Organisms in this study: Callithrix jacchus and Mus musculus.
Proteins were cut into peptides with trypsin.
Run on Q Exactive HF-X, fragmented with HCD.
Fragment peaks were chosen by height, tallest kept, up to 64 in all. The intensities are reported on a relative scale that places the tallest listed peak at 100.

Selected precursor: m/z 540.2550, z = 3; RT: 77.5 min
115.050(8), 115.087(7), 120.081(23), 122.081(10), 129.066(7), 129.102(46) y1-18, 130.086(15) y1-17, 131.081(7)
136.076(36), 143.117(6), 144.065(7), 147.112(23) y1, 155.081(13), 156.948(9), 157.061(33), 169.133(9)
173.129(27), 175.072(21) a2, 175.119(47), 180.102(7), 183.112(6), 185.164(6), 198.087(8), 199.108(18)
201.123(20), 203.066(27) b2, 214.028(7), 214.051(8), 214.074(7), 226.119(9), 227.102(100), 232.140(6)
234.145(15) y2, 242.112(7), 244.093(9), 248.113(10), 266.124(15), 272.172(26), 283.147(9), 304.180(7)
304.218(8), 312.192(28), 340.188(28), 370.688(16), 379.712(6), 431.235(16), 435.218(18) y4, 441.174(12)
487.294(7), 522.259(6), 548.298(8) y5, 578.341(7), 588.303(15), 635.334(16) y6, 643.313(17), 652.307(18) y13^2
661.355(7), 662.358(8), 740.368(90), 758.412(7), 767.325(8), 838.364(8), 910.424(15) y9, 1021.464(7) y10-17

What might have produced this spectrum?
SDIGAHQSGMSLSNSK (confidence 99%)

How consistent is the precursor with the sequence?
The calculated m/z is 540.2545, so the error is +0.9 ppm.

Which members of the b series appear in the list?
b2.

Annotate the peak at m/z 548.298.
Peak at m/z 548.298, assigned y5: the last 5 residues (LSNSK), charge 1+.

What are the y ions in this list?
y1, y2, y4, y5, y6, y9 and y13.